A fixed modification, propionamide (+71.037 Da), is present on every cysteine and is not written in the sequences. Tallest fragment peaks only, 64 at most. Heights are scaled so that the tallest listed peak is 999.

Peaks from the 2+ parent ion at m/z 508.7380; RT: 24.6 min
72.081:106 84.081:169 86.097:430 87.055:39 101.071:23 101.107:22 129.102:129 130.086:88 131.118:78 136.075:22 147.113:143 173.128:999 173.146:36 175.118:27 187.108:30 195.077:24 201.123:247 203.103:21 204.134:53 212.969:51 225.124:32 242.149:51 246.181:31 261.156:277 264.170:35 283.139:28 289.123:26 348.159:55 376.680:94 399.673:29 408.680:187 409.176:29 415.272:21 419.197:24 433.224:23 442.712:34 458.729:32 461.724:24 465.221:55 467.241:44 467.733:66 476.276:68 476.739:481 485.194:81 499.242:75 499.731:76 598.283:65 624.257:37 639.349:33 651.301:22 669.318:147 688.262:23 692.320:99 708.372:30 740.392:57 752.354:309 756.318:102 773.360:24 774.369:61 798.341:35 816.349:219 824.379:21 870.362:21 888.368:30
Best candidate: SIM[Oxidation]ALSDGGK with a sodium ion in place of a proton (+21.982 Da) (unlocalised), fairly high, 90%
Protein's organism: Bos taurus | Measured neutral mass: 1015.461 Da
Explained peaks:
84.081,imm(K-NH3)
86.097,imm(L/I)
101.107,imm(K)
129.102,y1-H2O
130.086,y1-NH3
147.113,y1
173.128,a2
187.108,y2-NH3
201.123,b2
204.134,y2
261.156,y3
348.159,b3
376.680,y8-CH4SO 2+
399.673,y8-H2O 2+
408.680,y8 2+
419.197,b4
433.224,y9-CH4SO 2+
465.221,y9 2+
476.739,precursor-CH4SO 2+
485.194,y5
499.731,precursor-H2O 2+
598.283,y6
651.301,y7-H2O
669.318,y7
692.320,b7-CH4SO
752.354,y8-CH4SO
756.318,b7
798.341,y8-H2O
816.349,y8
870.362,b9

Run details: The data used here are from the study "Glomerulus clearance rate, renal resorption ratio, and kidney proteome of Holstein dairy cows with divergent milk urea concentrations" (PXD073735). Source organism: Bos taurus. Experimental condition: strain: German Holstein; material: kidney cortex and medulla; medium: total mixed ration, 15% crude protein. Enzyme: trypsin. The mass spectrometer used for acquisition was Q Exactive HF.